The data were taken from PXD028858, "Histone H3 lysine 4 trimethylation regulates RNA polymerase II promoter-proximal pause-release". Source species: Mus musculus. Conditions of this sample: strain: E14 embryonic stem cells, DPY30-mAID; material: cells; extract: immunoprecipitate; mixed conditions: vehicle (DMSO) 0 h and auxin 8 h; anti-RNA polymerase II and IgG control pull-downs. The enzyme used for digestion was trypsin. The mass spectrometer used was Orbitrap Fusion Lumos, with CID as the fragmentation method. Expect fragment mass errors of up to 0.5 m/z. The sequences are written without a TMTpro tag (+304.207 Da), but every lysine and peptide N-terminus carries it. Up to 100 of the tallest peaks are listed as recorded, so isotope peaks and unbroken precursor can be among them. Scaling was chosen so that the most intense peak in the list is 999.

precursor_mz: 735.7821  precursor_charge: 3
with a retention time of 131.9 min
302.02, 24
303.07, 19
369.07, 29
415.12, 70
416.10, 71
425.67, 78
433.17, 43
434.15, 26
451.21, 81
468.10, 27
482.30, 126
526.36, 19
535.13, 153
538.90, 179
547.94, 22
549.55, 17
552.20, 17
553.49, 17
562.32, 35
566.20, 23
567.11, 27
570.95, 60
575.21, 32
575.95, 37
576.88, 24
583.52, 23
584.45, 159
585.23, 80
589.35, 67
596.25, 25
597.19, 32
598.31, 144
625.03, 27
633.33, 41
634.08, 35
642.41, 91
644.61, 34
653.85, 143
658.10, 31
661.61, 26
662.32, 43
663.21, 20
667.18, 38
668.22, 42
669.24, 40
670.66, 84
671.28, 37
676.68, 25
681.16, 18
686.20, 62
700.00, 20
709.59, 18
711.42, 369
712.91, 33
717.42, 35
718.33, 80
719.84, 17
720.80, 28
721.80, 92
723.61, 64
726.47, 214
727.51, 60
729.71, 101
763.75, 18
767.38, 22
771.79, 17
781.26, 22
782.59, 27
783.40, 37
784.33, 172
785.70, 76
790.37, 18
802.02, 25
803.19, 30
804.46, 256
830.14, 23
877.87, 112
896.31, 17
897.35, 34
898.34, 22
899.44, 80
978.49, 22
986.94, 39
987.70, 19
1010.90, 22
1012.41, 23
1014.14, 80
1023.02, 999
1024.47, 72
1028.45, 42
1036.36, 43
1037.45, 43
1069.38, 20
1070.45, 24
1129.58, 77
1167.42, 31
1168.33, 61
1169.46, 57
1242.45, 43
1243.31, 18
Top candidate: KIIITEDGEFK (confidence 99%)
Error: +0.3 ppm | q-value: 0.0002 | Protein: DNA-directed RNA polymerase II subunit RPB1 (Polr2a, P08775) | Species: Mus musculus | Measured neutral mass: 2204.324 Da
Identified fragments: 711.42 [b7 2+] | 804.46 [b9 2+] | 538.90 [b4 2+] | 784.33 [y4] | 598.31 [y2] | 653.85 [b6 2+] | 482.30 [b3 2+] | 877.87 [b10 2+] | 729.71 [parent-H2O 3+] | 451.21 [y1] | 899.44 [y5] | 1129.58 [y7] | 589.35 [b5 2+] | 1028.45 [y6] | 767.38 [y4-NH3]